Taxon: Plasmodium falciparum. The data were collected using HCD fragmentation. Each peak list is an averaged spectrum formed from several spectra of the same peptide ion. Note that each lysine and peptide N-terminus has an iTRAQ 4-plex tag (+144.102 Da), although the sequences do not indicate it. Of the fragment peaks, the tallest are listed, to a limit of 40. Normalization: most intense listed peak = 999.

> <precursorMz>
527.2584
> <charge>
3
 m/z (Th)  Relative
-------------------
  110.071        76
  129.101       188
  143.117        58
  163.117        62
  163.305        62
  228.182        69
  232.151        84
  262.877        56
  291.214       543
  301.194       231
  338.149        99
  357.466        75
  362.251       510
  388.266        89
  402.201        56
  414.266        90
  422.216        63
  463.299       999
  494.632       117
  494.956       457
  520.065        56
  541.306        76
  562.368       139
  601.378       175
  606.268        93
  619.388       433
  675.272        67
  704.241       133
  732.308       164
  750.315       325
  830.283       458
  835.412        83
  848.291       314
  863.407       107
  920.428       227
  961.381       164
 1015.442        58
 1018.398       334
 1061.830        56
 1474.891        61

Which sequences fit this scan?
YNS(ph)DSGIGVTAK
Estimated confidence: 98%
Other contenders: none found

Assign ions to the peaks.
232.151  y3^2
291.214  y1
301.194  y5-H2O^2
362.251  y2
422.216  b2
463.299  y3
562.368  y4
601.378  y5-H2O
606.268  b4-H3PO4
619.388  y5
704.241  b4
750.315  b6-H3PO4
830.283  b6-H2O
848.291  b6
863.407  b7-H3PO4
920.428  b8-H3PO4
961.381  b7
1018.398  b8

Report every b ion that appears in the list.
b2, b4, b6, b7 and b8.

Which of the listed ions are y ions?
y1, y2, y3, y4 and y5.

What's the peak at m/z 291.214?
m/z 291.214 represents y1, namely the last residue (K), charge 1+.